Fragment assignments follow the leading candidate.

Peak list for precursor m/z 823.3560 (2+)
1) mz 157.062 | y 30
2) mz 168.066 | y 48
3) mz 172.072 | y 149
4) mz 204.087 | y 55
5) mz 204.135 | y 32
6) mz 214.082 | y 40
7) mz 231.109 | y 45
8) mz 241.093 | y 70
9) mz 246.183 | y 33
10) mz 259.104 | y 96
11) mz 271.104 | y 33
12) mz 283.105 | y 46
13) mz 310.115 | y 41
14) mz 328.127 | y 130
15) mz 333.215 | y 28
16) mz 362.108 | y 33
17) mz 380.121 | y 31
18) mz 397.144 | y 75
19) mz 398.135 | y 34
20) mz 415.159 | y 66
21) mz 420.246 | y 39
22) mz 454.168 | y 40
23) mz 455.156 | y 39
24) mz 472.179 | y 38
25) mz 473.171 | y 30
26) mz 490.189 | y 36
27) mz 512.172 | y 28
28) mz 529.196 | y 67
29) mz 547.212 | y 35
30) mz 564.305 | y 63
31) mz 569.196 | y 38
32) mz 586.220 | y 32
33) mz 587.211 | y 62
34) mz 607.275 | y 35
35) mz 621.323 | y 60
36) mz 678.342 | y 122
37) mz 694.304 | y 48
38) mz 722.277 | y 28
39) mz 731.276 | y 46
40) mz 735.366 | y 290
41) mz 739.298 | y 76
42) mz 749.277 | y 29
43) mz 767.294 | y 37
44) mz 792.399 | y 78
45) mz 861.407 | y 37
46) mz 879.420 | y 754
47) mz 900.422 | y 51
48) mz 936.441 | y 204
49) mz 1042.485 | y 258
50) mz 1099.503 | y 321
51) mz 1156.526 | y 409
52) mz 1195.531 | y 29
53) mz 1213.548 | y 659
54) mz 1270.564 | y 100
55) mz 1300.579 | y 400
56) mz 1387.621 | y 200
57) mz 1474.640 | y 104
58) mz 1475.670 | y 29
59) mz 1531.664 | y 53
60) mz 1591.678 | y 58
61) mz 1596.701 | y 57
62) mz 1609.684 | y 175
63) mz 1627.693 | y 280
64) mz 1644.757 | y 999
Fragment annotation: y(2) +VK at 246.183, y(3) +S at 333.215, y(4) +S at 420.246, y(6) +GS at 564.305, y(7) +G at 621.323, y(8) +G at 678.342, y(9) +G at 735.366, y(11) +GS at 879.420, y(12) +Y at 1042.485, y(13) +G at 1099.503, y(14) +G at 1156.526, y(15) +G at 1213.548, y(15)^2 at 607.275, y(16) +S at 1300.579, y(17) +S at 1387.621, y(17)^2 at 694.304, y(18) +S at 1474.640, y(19) +G at 1531.664, b(2) +[Carbamidomethyl]-GG at 172.072, b(3) +S at 259.104, b(6) +SSG at 490.189, b(7) +G at 547.212, b(9) +GY at 767.294, y(11)-18 at 861.407, y(15)-18 at 1195.531, b(3)-18 at 241.093, b(4)-18 at 328.127, b(5)-18 at 415.159, b(6)-18 at 472.179, b(7)-18 at 529.196, b(8)-18 at 586.220, b(9)-18 at 749.277, a(3) at 231.109, a(9) at 739.298
Proposed peptide: [Carbamidomethyl]-GGSSSGGGYGSGGGGSSSVK
Confidence: 35%
Not ruled out: other, 65%

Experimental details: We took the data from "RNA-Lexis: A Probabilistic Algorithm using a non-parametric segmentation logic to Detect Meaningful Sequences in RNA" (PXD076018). organism=Homo sapiens. For digestion, trypsin was used. These spectra were measured on Orbitrap Exploris 480. Multiply charged fragments may be listed at their singly charged m/z, since the data were charge-deconvoluted.